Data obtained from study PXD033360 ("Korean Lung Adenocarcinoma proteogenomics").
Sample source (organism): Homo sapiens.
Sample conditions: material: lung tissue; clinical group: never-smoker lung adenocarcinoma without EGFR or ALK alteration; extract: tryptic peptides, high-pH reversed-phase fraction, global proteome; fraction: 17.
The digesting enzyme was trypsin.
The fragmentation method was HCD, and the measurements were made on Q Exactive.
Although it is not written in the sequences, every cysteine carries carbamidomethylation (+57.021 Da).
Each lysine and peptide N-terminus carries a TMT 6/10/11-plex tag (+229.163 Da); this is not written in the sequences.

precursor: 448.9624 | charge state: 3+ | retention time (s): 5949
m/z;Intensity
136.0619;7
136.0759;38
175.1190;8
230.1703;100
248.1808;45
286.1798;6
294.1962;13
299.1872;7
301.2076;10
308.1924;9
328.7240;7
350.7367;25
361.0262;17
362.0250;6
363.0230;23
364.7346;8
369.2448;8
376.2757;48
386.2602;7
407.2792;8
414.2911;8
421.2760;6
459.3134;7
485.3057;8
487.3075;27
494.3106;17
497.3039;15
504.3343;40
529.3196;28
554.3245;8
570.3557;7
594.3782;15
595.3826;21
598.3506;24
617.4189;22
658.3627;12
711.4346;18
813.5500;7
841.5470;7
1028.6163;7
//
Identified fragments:
  376.2757 y1 +K
  504.3343 y2 +Q
  617.4189 y3 +L
  308.1924 b3++ +RQT
  364.7346 b4++ +L
  841.5470 b5 +L
  421.2760 b5++
  485.3057 b6++ +Q
  487.3075 y2-NH3
  497.3039 b2-NH3
  598.3506 b3-NH3
  299.1872 b3-H2O++
  711.4346 b4-NH3
  813.5500 a5
  230.1703 intact tag
Best match: RQTLLQK 0.98
Modified residues: only the fixed ones
Mass error: -0.1 ppm
Explained intensity: 49%
Protein: Gem-associated protein 4 (GEMIN4, P57678)
Residues: 1048-1054
Species: Homo sapiens
Order not fixed by the main ion series: R1-T3